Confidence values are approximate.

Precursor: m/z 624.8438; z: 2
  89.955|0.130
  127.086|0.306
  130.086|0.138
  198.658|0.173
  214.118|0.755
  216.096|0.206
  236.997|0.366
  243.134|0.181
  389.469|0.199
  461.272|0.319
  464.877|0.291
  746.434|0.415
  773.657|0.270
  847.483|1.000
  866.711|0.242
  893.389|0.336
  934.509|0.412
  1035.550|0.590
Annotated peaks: y5 at 461.272; y8 +ATL at 746.434; y9 +T at 847.483; y10 +S at 934.509; y11 +T at 1035.550; b2 +VN at 214.118; y1-NH3 at 130.086; internal-NT at 216.096
ID: VNTSTATLGLSGK
Est. probability: 90%
Alternative assignments: nothing close
PTMs: none | Molecular formula: C52H93N15O20 | Monoisotopic mass: 1247.6721 Da | Explained intensity: 61% | Bonds covered: 5 of 12 | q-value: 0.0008 | Measured neutral mass: 1247.673 Da | Residues the ladder does not order: V1-N2, A6-L8, G9-K13

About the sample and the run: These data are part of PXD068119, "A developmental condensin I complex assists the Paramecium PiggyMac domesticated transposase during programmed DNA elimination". The sample derives from Paramecium tetraurelia. The digesting enzyme was trypsin. The instrument in this experiment was timsTOF Pro 2.